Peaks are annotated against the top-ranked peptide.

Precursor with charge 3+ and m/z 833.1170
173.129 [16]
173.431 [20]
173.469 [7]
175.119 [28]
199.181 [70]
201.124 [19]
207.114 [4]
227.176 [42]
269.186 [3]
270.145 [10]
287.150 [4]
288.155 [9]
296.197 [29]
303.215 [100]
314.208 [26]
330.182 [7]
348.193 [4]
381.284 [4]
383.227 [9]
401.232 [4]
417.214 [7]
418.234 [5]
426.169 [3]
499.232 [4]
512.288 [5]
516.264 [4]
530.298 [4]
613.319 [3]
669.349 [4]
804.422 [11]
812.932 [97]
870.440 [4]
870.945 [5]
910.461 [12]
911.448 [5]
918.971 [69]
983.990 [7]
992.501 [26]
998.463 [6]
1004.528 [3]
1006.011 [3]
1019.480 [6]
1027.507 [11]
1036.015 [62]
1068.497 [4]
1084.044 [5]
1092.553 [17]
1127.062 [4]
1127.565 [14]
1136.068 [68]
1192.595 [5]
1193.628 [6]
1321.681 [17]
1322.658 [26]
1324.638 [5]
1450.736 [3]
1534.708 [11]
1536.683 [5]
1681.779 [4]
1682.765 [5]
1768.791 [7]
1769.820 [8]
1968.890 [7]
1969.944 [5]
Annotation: 175.119: y1 | 303.215: y2 | 418.234: y3 | 669.349: y5 | 998.463: y8 | 1321.681: y11 | 812.932: y13++ | 870.440: y14++ | 918.971: y15++ | 992.501: y16++ | 1036.015: y17++ | 1092.553: y18++ | 1136.068: y19++ | 1192.595: y20++ | 227.176: b2 | 314.208: b3 | 804.422: y13-NH3++ | 910.461: y15-NH3++ | 983.990: y16-NH3++ | 1027.507: y17-NH3++ | 1084.044: y18-NH3++ | 1127.062: y19-H2O++ | 1127.565: y19-NH3++ | 296.197: b3-H2O | 199.181: a2 | 870.945: y14++ isotope
Suggested sequence: LLSLSFPDFRPLINNTNHDKR
How sure: 99%
Modified residues: none | Intensity explained: 74% | Bond coverage: 14 of 20 | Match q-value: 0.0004 | Protein: DNA polymerase III, beta subunit (dnaN, D5RAM5) | Organism: Fusobacterium nucleatum

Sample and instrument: The sample is from Fusobacterium nucleatum subsp. nucleatum ATCC 23726. The study maps the RNA landscape of Fusobacterium nucleatum and tests the regulatory sRNA FoxI by proteomics. Total protein or outer membrane fractions were analysed from bacteria carrying an empty vector, a FoxI overexpression plasmid, or a plasmid expressing the mutant FoxI-3C, with a gel region of interest analysed. The sample: strain: ATCC 23726. The sample was digested using trypsin. Instrument = Orbitrap Fusion; fragmentation = HCD.